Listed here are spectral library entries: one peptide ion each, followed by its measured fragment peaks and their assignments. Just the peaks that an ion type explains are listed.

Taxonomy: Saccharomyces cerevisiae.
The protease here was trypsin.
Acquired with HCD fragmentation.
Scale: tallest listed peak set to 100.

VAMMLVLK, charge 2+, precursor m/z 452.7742
104.054 19 Imm-M
129.103 100 y(1)-18
130.087 32 y(1)-17
143.118 92 a(2)
147.113 35 y(1)
171.114 55 b(2)
260.199 28 y(2)
359.264 22 y(3)
376.174 25 int MML
603.396 29 y(5)
734.440 43 y(6)
805.470 32 y(7)
Assignment confidence: 99%